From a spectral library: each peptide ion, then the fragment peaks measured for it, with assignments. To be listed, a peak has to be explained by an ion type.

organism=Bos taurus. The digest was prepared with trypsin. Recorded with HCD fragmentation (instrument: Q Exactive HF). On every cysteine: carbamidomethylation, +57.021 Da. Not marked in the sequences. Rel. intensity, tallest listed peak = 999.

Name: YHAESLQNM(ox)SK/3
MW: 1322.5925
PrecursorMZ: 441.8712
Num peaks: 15
147.113 404 y1
234.145 221 y2
248.115 294 y4++
301.130 859 b2
303.141 219 y5-H2O++
372.169 327 b3
431.227 271 y4-CH4SO
495.221 999 y4
559.286 296 y5-CH4SO
570.231 668 b5-H2O
588.240 849 b5
605.273 268 y5-H2O
606.253 846 y5-NH3
623.283 579 y5
683.312 285 b6-H2O
Assignment confidence: 99%

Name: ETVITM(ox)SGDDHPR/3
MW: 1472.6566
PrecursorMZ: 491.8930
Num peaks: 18
175.119 313 y1
203.102 158 a2
213.087 311 b2-H2O
272.171 612 y2
312.157 222 b3-H2O
392.172 183 y7++
409.231 347 y3
465.691 353 y8++
484.212 334 y9-CH4SO++
486.218 275 precursor-NH3+++
507.208 237 y9-H2O++
516.215 999 y9++
524.259 211 y4
572.754 316 y10++
639.292 209 y5
650.281 198 b12++
696.304 239 y6
783.338 854 y7
Assignment confidence: 99%

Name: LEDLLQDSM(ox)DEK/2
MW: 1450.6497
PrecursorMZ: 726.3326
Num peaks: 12
147.113 436 y1
215.139 550 a2
243.133 513 b2
358.161 999 b3
443.251 324 a4
471.246 281 b4
625.249 324 y5
740.272 403 y6
851.310 289 y7-NH3
868.333 647 y7
981.409 776 y8
1209.512 393 y10
Assignment confidence: 99%

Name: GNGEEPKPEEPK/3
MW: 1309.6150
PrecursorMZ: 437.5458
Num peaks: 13
147.113 254 y1
155.045 209 b2-NH3
172.072 169 b2
187.108 224 y3++
226.155 613 y2-H2O
244.166 999 y2
341.109 165 b4-NH3
412.728 390 y7++
468.244 803 y8-H2O++
570.281 569 y10++
581.293 197 y5-H2O
599.302 804 y5
824.459 293 y7
Assignment confidence: 99%